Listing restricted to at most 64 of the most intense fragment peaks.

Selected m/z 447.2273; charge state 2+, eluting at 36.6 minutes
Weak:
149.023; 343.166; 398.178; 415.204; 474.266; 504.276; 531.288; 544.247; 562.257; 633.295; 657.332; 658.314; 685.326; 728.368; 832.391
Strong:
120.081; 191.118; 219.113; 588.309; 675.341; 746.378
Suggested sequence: FASGGGREL [almost certain]
Modifications: none | Chemical formula: C38H60N12O13 | Theoretical neutral mass: 892.4403 Da | Error: -0.3 ppm | Intensity explained: 91% | Backbone bonds with an ion: 5 of 8 | Protein match: Transcription initiation factor TFIID subunit 6 (TAF6, P49848) | Species: Homo sapiens | Neutral mass: 892.440 Da
Assignments: 474.266 is y4, 531.288 is y5, 588.309 is y6, 675.341 is y7, 746.378 is y8, 219.113 is b2, 657.332 is y7-H2O, 658.314 is y7-NH3, 728.368 is y8-H2O, 191.118 is a2, 120.081 is F immonium

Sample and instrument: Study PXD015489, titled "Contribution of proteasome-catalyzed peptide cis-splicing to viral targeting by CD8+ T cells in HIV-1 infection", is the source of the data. Sampled organism(s): Homo sapiens. Sample details: strain: CD4.221 HLA-C*03:03 transfectant; material: B cell line cells; treatment: HIV-1 NL4-3 infection; extract: HLA class I-bound peptides (W6/32 immunoprecipitation). No digest: the peptides were measured without adding a protease. MS instrument: Orbitrap Fusion Lumos.